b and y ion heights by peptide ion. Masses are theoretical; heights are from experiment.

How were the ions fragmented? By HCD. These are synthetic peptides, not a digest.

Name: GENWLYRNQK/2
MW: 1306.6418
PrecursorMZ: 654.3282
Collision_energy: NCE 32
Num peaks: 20
147.11 17 y1
187.07 68 b2
275.17 4 y2
301.11 45 b3
354.69 2 y5 2+
389.21 10 y3
411.24 4 y6 2+
487.19 17 b4
504.27 20 y7 2+
545.32 28 y4
561.30 32 y8 2+
581.28 7 b9 2+
625.82 4 y9 2+
708.38 100 y5
821.46 93 y6
919.44 9 b7
1007.54 33 y7
1033.48 8 b8
1121.59 18 y8
1161.54 13 b9

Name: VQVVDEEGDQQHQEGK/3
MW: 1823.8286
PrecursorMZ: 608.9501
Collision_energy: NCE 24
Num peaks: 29
147.11 1 y1
204.13 3 y2
228.13 45 b2
299.65 1 y5 2+
327.20 11 b3
333.18 1 y3
426.27 2 b4
427.71 1 y7 2+
461.24 2 y4
485.22 1 y8 2+
513.73 2 y9 2+
541.30 1 b5
578.25 3 y10 2+
598.29 2 y5
642.78 6 y11 2+
670.34 1 b6
700.29 21 y12 2+
726.35 1 y6
749.82 44 y13 2+
799.36 100 y14 2+
811.36 1 b14 2+
854.41 2 y7
863.39 5 y15 2+
969.44 1 y8
971.43 1 b9
1026.46 2 y9
1155.50 1 y10
1284.55 1 y11
1399.57 1 y12

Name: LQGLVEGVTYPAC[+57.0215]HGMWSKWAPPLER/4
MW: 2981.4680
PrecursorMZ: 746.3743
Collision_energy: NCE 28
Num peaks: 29
175.12 8 y1
242.15 63 b2
299.17 39 b3
306.18 16 y5 2+
412.26 17 b4
511.32 7 b5
611.35 49 y5
641.64 24 y16 3+
682.39 21 y6
696.00 12 y17 3+
697.39 8 b7
729.37 9 y12 2+
729.68 9 y18 3+
762.70 6 y19 3+
763.38 5 b14 2+
781.71 19 y20 3+
797.90 5 y13 2+
824.72 18 y21 3+
857.75 18 y22 3+
868.47 22 y7
877.92 8 y14 2+
897.50 9 b9
913.43 8 y15 2+
914.45 30 y24 3+
961.96 100 y16 2+
1043.49 26 y17 2+
1094.02 39 y18 2+
1172.06 18 y20 2+
1236.58 10 y21 2+

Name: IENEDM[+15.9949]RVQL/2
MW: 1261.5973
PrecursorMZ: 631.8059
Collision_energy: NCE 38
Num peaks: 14
132.10 12 y1
243.13 100 b2
260.16 11 y2
357.18 12 b3
486.22 3 b4
515.33 25 y4
662.37 42 y5
777.39 28 y6
904.38 10 b7
906.43 16 y7
1003.45 9 b8
1020.48 39 y8
1131.51 6 b9
1149.52 15 y9

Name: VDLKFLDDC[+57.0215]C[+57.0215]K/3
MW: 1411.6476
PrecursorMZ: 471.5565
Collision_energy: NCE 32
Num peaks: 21
147.11 7 y1
215.10 18 b2
234.09 1 y3 2+
291.60 1 y4 2+
302.18 1 b5 2+
307.14 24 y2
328.19 1 b3
405.66 1 y6 2+
456.28 1 b4
467.17 35 y3
479.19 1 y7 2+
543.24 45 y8 2+
582.20 38 y4
599.78 17 y9 2+
603.35 5 b5
657.30 26 y10 2+
697.23 50 y5
716.43 1 b6
810.31 53 y6
957.38 100 y7
1085.48 10 y8

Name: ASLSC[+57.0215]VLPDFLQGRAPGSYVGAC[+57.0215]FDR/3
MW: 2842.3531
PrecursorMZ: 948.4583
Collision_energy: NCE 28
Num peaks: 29
159.08 4 b2
175.12 9 y1
272.16 4 b3
359.19 11 b4
519.22 5 b5
597.24 1 y4
614.77 2 y11 2+
618.29 10 b6
725.30 3 y6
728.34 1 y13 2+
731.38 5 b7
756.85 6 y14 2+
820.88 4 y15 2+
824.37 2 y7
877.43 3 y16 2+
885.45 2 b17 2+
943.46 2 b9
950.96 12 y17 2+
987.44 1 y8
1008.47 4 y18 2+
1057.00 100 y19 2+
1090.52 1 b10
1113.54 39 y20 2+
1163.08 14 y21 2+
1228.54 4 y11
1243.09 9 y22 2+
1277.61 1 b24 2+
1286.61 9 y23 2+
1299.58 1 y12

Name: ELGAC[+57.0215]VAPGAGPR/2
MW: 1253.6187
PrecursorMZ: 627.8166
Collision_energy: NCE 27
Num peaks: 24
175.12 1 y1
243.13 8 b2
272.17 2 y2
277.66 1 y6 2+
300.16 10 b3
313.17 1 y7 2+
329.19 6 y3
371.19 7 b4
400.23 1 y4
442.72 13 y9 2+
457.25 4 y5
478.24 2 y10 2+
506.75 3 y11 2+
531.22 5 b5
554.30 99 y6
563.30 3 y12 2+
625.34 100 y7
630.29 6 b6
701.33 6 b7
724.41 50 y8
884.44 53 y9
926.44 1 b10
955.48 9 y10
1012.50 33 y11

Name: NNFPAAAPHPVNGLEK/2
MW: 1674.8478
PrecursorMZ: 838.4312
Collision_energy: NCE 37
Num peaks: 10
147.11 7 y1
229.09 100 b2
276.16 10 y2
376.16 25 b3
560.30 14 y5
659.37 5 y6
756.43 73 y7
893.48 8 y8
990.54 25 y9
1300.70 13 y13

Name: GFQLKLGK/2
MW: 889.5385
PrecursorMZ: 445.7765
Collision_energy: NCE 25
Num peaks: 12
147.11 11 y1
204.13 22 y2
205.10 48 b2
317.22 28 y3
333.16 42 b3
343.73 52 y6 2+
417.27 32 y7 2+
445.31 43 y4
558.40 97 y5
574.33 2 b5
686.46 100 y6
744.44 9 b7

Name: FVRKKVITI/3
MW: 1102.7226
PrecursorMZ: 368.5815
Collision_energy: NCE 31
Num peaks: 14
132.10 100 y1
233.15 27 y2
247.14 8 b2
330.22 34 b5 2+
379.76 43 b6 2+
403.25 16 b3
436.30 44 b7 2+
445.30 3 y4
478.83 10 y8 2+
486.82 50 b8 2+
531.34 25 b4
659.44 45 b5
758.50 34 b6
871.59 5 b7